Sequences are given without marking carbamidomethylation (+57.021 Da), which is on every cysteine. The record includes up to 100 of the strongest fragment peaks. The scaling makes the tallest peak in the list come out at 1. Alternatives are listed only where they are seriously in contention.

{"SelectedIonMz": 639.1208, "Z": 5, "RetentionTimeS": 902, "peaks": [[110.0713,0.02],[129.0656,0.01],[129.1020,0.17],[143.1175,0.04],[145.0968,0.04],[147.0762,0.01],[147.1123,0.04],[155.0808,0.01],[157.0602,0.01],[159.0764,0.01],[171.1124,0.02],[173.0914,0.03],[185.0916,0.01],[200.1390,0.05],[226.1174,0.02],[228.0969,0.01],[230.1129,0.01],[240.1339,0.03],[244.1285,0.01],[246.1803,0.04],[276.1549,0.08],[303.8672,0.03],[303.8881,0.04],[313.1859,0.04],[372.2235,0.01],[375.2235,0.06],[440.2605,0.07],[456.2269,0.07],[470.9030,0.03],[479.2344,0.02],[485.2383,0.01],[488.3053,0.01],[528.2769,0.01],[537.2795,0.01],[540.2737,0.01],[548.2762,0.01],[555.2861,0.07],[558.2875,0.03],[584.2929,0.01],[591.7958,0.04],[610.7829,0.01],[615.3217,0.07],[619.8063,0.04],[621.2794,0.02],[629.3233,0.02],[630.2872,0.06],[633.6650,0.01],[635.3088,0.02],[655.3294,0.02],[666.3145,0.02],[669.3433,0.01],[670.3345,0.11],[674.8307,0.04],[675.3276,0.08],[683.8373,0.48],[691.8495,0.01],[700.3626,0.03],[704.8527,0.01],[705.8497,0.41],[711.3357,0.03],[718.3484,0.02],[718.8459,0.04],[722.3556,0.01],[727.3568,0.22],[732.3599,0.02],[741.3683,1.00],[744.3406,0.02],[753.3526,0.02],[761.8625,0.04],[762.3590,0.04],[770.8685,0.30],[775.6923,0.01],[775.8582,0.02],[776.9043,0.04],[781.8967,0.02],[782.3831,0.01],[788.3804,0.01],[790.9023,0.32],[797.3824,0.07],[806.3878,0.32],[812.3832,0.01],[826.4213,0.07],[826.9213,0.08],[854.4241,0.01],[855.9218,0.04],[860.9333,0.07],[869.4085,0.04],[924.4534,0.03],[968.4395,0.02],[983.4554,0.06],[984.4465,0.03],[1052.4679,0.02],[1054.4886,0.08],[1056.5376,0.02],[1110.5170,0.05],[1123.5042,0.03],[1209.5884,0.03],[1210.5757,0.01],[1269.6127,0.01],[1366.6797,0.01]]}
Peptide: TAAKGEAAAERPGEAAVASSPSKANGQEN(deam)GHVK, probability 98%
Modified residues: deamidation on N29
Calculated monoisotopic mass: 3190.5603 Da
Precursor error: +2.3 ppm
Explained intensity: 83%
Backbone bonds with an ion: 24 of 32
Protein match: Myristoylated alanine-rich C-kinase substrate (MARCKS, P29966)
Location: 8-40
Species: Homo sapiens
Measured neutral mass: 3190.568 Da
Stretches of unproven order: T1-A2, G5-E6, A9-R11, P12-E14, Q27-E28, G30-H31
Peak labels: 147.11 (y1), 246.18 (y2), 440.26 (y4), 555.29 (y5), 812.38 (y7), 869.41 (y8), 983.46 (y9), 1054.49 (y10), 591.80 (y11²⁺), 1269.61 (y12), 635.31 (y12²⁺), 1366.68 (y13), 683.84 (y13²⁺), 456.23 (y13³⁺), 727.36 (y14²⁺), 485.24 (y14³⁺), 770.87 (y15²⁺), 806.39 (y16²⁺), 855.92 (y17²⁺), 173.09 (b2), 244.13 (b3), 372.22 (b4), 558.29 (b6), 629.32 (b7), 700.36 (b8), 1056.54 (b11), 670.33 (b14²⁺), 705.85 (b15²⁺), 470.90 (b15³⁺), 741.37 (b16²⁺), 790.90 (b17²⁺), 826.42 (b18²⁺), 129.10 (y1-H2O), 666.31 (y6-H2O), 674.83 (y13-H2O²⁺), 675.33 (y13-NH3²⁺), 718.35 (y14-H2O²⁺), 718.85 (y14-NH3²⁺), 761.86 (y15-H2O²⁺), 762.36 (y15-NH3²⁺), 797.38 (y16-H2O²⁺), 155.08 (b2-H2O), 226.12 (b3-H2O), 540.27 (b6-H2O), 732.36 (b16-H2O²⁺), 781.90 (b17-H2O²⁺), 782.38 (b17-NH3²⁺), 860.93 (b19-H2O²⁺), 145.10 (a2), 143.12 (internal AV-CO), 159.08 (internal AS), 171.11 (internal AV), 185.09 (internal SP), 200.14 (internal AK), 313.19 (internal PSK), 110.07 (Imm-H), 826.92 (b18²⁺ M+1)

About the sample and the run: The specimen is from Homo sapiens. The sample: material: right atrium biopsy; clinical group: mitral valve regurgitation; fraction: 12. The enzyme used for digestion was trypsin. Spectra were acquired by HCD fragmentation; the instrument was Q Exactive.